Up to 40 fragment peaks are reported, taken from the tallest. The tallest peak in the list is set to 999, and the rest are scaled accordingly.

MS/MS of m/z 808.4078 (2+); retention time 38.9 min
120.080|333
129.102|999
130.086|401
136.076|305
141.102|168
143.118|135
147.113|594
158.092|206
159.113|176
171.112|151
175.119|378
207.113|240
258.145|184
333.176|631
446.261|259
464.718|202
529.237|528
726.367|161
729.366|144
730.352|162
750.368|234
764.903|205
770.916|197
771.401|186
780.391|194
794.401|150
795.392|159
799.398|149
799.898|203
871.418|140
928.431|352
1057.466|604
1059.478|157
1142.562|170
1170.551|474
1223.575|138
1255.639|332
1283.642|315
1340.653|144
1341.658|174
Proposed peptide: RHVFGESDELIGQ[Deamidated]K
How sure: secure, 98%
Modified residues: deamidation on Q13 | Calculated monoisotopic mass: 1614.8002 Da | Precursor error: +0.5 ppm | Matched intensity: 74% | Bond coverage: 9 of 13 | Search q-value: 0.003 | Organism: Homo sapiens | Observed mass: 1614.801 Da | Residues the ladder does not order: H2-V3, F4-E6, S7-D8
Interpreted peaks:
- y1-18, 129.10
- y3, 333.18
- b9, 1057.47
- y1, 147.11
- b9^2, 529.24
- b10, 1170.55
- y1-17, 130.09
- b8, 928.43
- immonium F, 120.08
- a11, 1255.64
- b11, 1283.64
- y4, 446.26
- prec-17^2, 799.90
- b8^2, 464.72
- y2-18, 258.15
- b12 M+1, 1341.66
- a10, 1142.56
- y13^2, 730.35
- b6, 726.37
- b7-18, 795.39
- y10-17, 1059.48
- internal IG, 171.11
- prec-18^2, 799.40
- b12, 1340.65
- y11, 1223.58
- internal IG-28, 143.12

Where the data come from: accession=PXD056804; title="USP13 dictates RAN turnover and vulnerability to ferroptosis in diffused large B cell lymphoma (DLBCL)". Source species: Homo sapiens. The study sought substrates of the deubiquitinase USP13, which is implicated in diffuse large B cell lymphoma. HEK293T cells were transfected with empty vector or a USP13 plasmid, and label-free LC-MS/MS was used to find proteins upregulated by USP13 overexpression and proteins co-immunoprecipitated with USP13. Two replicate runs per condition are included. The sample: strain: HEK293T; material: cells; genotype: empty vector; medium: DMEM with 10% fetal bovine serum; time: 48 h after transfection. Protein digestion was performed with trypsin. Precursors were fragmented using HCD; instrument: Q Exactive.